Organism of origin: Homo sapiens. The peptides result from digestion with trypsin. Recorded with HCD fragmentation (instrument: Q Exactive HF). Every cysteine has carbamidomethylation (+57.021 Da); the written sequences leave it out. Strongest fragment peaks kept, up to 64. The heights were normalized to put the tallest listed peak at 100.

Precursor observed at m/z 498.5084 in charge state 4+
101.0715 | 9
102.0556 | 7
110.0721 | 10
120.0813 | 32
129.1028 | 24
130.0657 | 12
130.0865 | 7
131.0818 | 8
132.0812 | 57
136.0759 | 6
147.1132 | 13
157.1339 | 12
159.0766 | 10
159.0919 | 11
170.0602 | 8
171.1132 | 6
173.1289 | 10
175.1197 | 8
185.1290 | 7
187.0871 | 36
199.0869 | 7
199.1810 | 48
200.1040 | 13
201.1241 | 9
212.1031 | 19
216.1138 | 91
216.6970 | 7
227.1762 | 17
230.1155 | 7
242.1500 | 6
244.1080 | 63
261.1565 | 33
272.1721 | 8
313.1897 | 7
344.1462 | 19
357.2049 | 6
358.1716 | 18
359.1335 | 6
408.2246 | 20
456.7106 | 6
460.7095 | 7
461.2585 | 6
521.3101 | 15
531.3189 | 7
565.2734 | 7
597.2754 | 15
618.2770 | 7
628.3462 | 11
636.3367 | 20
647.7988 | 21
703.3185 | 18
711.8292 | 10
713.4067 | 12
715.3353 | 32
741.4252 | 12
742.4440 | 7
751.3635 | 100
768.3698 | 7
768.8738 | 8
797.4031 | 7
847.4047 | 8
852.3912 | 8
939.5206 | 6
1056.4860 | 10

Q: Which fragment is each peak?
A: 175.12 is y1, 272.17 is y2, 618.28 is y4, 715.34 is y5, 358.17 is y5 2+, 852.39 is y6, 1056.49 is y8, 597.28 is y9 2+, 647.80 is y10 2+, 711.83 is y11 2+, 768.37 is y12 2+, 847.40 is y14 2+, 565.27 is y14 3+, 227.18 is b2, 703.32 is y11-NH3 2+, 199.18 is a2, 212.10 is internal-ASA-H2O, 230.12 is internal-ASA, 313.19 is internal-ALQ, 101.07 is Q immonium, 110.07 is H immonium, 120.08 is F immonium, 159.09 is W immonium, 768.87 is y12 2+ isotope

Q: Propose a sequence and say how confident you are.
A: LLASALQTHGFHPCWPR, 99%

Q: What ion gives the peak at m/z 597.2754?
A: Assignment for m/z 597.2754: y9 2+, i.e. the last 9 residues (HGFHPCWPR), charge 2+.

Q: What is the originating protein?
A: Ectonucleoside triphosphate diphosphohydrolase 2 (ENTPD2, Q9Y5L3), residues 252 to 268.

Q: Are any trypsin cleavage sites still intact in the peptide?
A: No.